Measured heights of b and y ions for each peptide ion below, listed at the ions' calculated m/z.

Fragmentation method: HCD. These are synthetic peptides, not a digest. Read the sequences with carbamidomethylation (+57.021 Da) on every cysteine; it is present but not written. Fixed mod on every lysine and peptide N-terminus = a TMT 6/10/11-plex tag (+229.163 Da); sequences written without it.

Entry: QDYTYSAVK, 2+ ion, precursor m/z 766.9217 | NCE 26
358.2288	38 (b1)
376.2757	63 (y1)
473.2557	100 (b2)
475.3441	20 (y2)
546.3813	16 (y3)
633.4133	27 (y4)
636.3190	26 (b3)
737.3668	24 (b4)
796.4766	25 (y5)
897.5243	24 (y6)
900.4301	19 (b5)
987.4621	12 (b6)
1058.4993	19 (b7)
1060.5876	62 (y7)
1157.5676	33 (b8)
1175.6146	32 (y8)

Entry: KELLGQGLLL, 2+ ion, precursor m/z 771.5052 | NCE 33
245.1860	8 (y2)
500.3338	4 (b5++)
564.3631	21 (b6++)
587.4281	2 (b1)
592.8738	75 (b7++)
649.4158	100 (b8++)
705.9579	48 (b9++)
716.4707	2 (b2)
829.5547	2 (b3)
942.6389	2 (b4)
999.6603	1 (b5)
1127.7189	1 (b6)
1184.7404	2 (b7)
1297.8243	1 (b8)

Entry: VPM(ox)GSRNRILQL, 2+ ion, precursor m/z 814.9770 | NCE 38
260.1605	3 (y2)
329.2386	100 (b1)
456.7905	3 (y7++)
528.8173	3 (y9++)
642.4297	3 (y5)
650.8613	3 (y11++)
749.4297	6 (b11++)
756.4727	6 (y6)
1056.6272	3 (y9)

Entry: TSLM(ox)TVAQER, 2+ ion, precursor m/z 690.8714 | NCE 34
175.1190	100 (y1)
304.1616	7 (y2)
331.2179	50 (b1)
418.2499	30 (b2)
432.2201	7 (y3)
503.2572	15 (y4)
531.3340	30 (b3)
602.3256	36 (y5)
678.3694	11 (b4)
703.3734	20 (y6)
779.4171	14 (b5)
850.4088	4 (y7)
878.4855	14 (b6)
949.5226	10 (b7)
963.4928	3 (y8)
1050.5248	8 (y9)
1077.5812	6 (b8)
1206.6238	7 (b9)